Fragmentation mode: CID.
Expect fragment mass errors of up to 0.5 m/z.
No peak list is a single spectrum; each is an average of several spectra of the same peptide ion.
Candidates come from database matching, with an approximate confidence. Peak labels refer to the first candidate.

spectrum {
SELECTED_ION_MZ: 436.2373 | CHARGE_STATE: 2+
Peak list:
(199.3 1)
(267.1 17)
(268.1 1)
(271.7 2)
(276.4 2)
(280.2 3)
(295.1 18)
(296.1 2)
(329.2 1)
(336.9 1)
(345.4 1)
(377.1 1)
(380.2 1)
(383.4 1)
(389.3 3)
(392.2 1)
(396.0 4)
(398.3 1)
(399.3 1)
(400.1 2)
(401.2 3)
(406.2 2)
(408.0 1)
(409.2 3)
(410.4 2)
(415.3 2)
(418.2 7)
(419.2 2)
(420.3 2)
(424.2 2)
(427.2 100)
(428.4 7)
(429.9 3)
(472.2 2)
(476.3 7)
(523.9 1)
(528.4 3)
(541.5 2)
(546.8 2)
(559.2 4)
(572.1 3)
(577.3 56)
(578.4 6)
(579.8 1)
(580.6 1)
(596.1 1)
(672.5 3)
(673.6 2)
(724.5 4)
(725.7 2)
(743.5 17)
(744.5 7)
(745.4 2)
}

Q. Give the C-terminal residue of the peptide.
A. The residue is arginine (R).

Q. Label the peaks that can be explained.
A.
y3: 389.3
y4: 476.3
y5: 577.3
y6: 724.5
b2: 295.1
a2: 267.1
precursor-H2O++: 427.2

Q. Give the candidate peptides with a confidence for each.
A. FFTSLTR (high, 98%)

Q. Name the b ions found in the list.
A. b2.

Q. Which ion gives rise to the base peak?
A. m/z 427.2, ion precursor-H2O++, the whole peptide after loss of water.

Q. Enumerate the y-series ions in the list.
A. y3, y4, y5 and y6.